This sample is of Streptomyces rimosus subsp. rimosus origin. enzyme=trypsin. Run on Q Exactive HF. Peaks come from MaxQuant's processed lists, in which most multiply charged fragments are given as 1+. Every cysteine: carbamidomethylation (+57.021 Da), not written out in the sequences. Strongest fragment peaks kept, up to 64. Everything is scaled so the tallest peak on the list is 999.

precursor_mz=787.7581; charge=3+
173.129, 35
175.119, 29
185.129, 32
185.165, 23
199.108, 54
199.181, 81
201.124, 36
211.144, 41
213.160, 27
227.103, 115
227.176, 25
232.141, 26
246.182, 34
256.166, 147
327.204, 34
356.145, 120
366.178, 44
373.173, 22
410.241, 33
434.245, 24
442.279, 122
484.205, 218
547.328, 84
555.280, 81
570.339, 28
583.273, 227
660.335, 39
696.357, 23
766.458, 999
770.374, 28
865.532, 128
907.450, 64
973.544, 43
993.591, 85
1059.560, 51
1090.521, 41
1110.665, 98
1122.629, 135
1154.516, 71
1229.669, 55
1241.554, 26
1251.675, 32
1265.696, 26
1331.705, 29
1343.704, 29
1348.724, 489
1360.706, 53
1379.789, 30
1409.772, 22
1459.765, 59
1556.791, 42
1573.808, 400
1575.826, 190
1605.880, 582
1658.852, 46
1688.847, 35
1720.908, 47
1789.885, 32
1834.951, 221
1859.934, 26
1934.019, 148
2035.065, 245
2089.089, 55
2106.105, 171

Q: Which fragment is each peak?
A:
  246.182 y2
  256.166 b3
  327.204 b4
  410.241 b5-H2O
  434.245 y4
  547.328 y5
  973.544 y9
  1379.789 y12
  1605.880 y14
  1720.908 y15
  1834.951 y16
  1934.019 y17
  2035.065 y18
  2089.089 y19-NH3
  2106.105 y19

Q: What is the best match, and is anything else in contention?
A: AALATVNDPEIHRPITDLGMVK (99%)

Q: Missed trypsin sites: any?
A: There are none.